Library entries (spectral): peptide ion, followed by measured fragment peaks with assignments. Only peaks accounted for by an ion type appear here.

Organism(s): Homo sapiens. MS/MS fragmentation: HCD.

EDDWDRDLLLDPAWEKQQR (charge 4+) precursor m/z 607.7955
1140.487 ... 7 (b9-H2O)
1042.539 ... 10 (y8)
1027.407 ... 18 (b8-H2O)
945.487 ... 9 (y7)
914.325 ... 29 (b7-H2O)
874.453 ... 21 (y6)
688.375 ... 13 (y5)
635.827 ... 10 (y10²⁺)
628.333 ... 6 (y15³⁺)
579.291 ... 8 (y9²⁺)
559.332 ... 12 (y4)
521.775 ... 100 (y8²⁺)
473.250 ... 9 (y7²⁺)
437.729 ... 18 (y6²⁺)
431.237 ... 9 (y3)
284.125 ... 6 (int DPA)
227.066 ... 6 (b2-H2O)
217.081 ... 7 (a2)
175.119 ... 12 (y1)
159.092 ... 36 (immonium W)
102.055 ... 34 (a1)
101.072 ... 13 (immonium Q)
Chance of being right: 99%

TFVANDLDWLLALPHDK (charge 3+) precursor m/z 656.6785
1207.661 ... 12 (y10)
1092.625 ... 14 (y9)
906.542 ... 24 (y8)
876.411 ... 7 (b8)
793.456 ... 44 (y7)
744.363 ... 2 (b7-NH3)
743.378 ... 3 (b7-H2O)
680.375 ... 33 (y6)
609.331 ... 16 (y5)
496.252 ... 88 (y4)
478.240 ... 8 (y4-H2O)
458.189 ... 7 (int NDLD)
419.232 ... 3 (b4)
400.183 ... 3 (int VAND)
399.199 ... 15 (y3)
350.146 ... 4 (int PHD)
348.191 ... 7 (b3)
301.115 ... 13 (int AND)
282.179 ... 2 (int ALP)
262.140 ... 4 (y2)
249.123 ... 40 (b2)
235.119 ... 10 (int PH)
230.077 ... 3 (int ND)
229.119 ... 2 (int DL)
221.128 ... 100 (a2)
201.123 ... 2 (int DL-CO)
186.088 ... 1 (int AN)
185.128 ... 2 (int LA)
171.113 ... 3 (int VA)
159.092 ... 21 (immonium W)
157.133 ... 1 (int LA-CO)
Chance of being right: 99%